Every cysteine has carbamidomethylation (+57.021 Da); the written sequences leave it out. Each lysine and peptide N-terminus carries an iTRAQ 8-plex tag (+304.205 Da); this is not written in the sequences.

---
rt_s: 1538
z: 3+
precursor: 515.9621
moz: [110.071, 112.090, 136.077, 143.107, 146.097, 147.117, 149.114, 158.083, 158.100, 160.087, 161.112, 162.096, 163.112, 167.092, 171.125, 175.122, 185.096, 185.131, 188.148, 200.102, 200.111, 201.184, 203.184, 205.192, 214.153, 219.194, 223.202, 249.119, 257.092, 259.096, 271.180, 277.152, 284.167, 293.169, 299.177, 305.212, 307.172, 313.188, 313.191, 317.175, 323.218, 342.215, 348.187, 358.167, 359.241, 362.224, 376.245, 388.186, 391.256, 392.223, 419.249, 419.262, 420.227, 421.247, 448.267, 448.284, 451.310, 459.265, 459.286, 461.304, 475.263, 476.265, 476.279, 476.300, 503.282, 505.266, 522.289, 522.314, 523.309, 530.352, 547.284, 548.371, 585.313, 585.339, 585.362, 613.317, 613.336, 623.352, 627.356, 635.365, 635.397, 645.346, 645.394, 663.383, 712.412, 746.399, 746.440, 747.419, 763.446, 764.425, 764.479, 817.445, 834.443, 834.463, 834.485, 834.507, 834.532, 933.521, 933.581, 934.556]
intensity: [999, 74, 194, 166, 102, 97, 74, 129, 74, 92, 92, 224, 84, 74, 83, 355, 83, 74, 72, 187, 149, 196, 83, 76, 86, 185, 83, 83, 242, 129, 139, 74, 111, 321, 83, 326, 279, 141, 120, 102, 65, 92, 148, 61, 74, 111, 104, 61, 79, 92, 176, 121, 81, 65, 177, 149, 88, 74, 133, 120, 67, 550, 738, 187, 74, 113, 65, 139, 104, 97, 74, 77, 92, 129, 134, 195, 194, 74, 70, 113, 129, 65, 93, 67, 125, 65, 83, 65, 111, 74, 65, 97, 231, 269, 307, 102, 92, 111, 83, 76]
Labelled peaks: 110.07 -> immonium H, 136.08 -> immonium Y, 175.12 -> y1, 271.18 -> y2-NH3, 305.21 -> intact tag, 307.17 -> b4^2, 313.19 -> AQI internal, 342.22 -> y3-NH3, 359.24 -> y3, 391.26 -> a2, 392.22 -> b6^2, 419.25 -> b2, 448.28 -> a3, 476.28 -> b3, 585.31 -> b9-H2O^2, 585.34 -> a4, 613.34 -> b4, 635.40 -> y5, 712.41 -> b5, 763.45 -> y6, 817.45 -> y7-NH3, 834.49 -> y7
Potential peptides:
#1 GGGHVAQIYAIR, 0.99
Mods: only the fixed ones
Elemental formula: C62[13C]7H112N21[15N]O18
Mass error: -5.5 ppm
Matched intensity: 36%
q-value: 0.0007
Neutral mass: 1544.864 Da
Order taken from the database: G1-G2, I8-Y9, A10-I11

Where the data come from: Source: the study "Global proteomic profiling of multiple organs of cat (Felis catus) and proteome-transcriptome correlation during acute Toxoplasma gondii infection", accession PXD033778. The biological source of the sample is Felis catus. Conditions of this sample: time: 7 days post-infection. The peptides come from proteins digested with trypsin. MS/MS acquired on TripleTOF 5600.